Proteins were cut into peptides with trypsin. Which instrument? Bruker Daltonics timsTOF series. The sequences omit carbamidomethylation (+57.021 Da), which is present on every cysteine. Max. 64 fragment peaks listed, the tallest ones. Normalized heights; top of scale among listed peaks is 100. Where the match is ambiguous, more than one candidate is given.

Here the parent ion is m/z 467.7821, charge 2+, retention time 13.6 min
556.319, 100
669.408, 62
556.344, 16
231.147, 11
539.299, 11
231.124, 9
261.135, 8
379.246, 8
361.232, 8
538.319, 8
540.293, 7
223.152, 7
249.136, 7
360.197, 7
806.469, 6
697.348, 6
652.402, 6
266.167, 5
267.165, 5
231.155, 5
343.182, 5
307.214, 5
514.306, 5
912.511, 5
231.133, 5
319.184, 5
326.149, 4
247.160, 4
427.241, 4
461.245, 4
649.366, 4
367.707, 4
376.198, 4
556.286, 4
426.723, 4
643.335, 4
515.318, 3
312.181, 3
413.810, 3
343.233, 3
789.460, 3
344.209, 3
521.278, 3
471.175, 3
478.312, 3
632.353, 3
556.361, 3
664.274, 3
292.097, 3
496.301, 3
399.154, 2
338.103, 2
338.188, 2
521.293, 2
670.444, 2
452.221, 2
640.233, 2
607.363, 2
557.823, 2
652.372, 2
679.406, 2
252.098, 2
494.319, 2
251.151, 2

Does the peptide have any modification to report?
No modifications to list.

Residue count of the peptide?
8 residues.

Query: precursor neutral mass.
Subtract 1.00728 from the m/z and multiply the result by 2: 933.550 Da.

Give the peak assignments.
  360.197 y3+ +GQR
  556.319 y5+ +PV
  669.408 y6+ +L
  806.469 y7+ +H
  379.246 b3+ +KHL
  539.299 y5-NH3+
  652.372 y6-NH3+
  249.136 b2-NH3+
  361.232 b3-H2O+
  251.151 int(HL)

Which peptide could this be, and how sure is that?
#1 KHLPVGQR (confidence 95%)